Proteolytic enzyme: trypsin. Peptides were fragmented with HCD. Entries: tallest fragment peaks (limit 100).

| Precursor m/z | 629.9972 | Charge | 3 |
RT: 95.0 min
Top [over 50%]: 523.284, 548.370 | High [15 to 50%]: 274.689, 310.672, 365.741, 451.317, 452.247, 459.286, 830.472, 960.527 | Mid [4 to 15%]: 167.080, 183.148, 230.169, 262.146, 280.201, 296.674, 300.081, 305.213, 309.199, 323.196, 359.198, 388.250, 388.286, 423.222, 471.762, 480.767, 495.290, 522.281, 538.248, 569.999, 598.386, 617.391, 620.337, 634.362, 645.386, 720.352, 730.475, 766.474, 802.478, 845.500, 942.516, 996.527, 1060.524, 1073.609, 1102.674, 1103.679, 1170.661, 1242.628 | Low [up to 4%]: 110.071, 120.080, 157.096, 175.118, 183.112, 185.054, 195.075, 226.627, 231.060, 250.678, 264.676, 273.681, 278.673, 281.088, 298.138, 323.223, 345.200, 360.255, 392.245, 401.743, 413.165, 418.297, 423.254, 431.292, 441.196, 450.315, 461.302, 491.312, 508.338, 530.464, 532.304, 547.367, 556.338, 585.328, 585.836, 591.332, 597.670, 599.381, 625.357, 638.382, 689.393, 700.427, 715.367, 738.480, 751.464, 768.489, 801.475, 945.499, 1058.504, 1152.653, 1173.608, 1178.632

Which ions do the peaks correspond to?
y1 +K(+304.21) = 451.317 | y2 +P = 548.370 | y2++ = 274.689 | y3 +S(+79.97) = 715.367 | y6 +DDL = 1058.504 | b1 +(+304.21)-M(+15.99) = 452.247 | b2 +A = 523.284 | b3 +P = 620.337 | b5 +PI = 830.472 | b6 +D = 945.499 | b7 +D = 1060.524 | b8 +L = 1173.608 | y3-H3PO4 = 617.391 | y3-H3PO4++ = 309.199 | y4-H3PO4 = 730.475 | y4-H3PO4++ = 365.741 | y5-H3PO4 = 845.500 | y5-H3PO4++ = 423.254 | y6-H3PO4 = 960.527 | y6-H3PO4++ = 480.767 | y7-H3PO4 = 1073.609 | y8-H3PO4 = 1170.661 | y8-H3PO4++ = 585.836 | y9-H3PO4++ = 634.362 | b2-CH4SO = 459.286 | b3-CH4SO = 556.338 | b5-CH4SO = 766.474 | b7-CH4SO = 996.527 | b9-H3PO4 = 1242.628 | a2 = 495.290 | a5 = 802.478 | internal-DD = 231.060 | internal-LS(+79.97) = 281.088 | internal-PPID = 423.222 | internal-PIDD = 441.196 | internal-PPIDD = 538.248 | intact tag = 305.213

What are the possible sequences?
(+304.21)-M(+15.99)APPIDDLS(+79.97)PK(+304.21)
Match probability: 99%
Next best: none

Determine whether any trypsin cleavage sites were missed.
No missed sites.

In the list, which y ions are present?
y1, y2, y3 and y6.

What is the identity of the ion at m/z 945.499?
The peak at m/z 945.499 is assigned to b6, which represents the first 6 residues (MAPPID), charge 1+.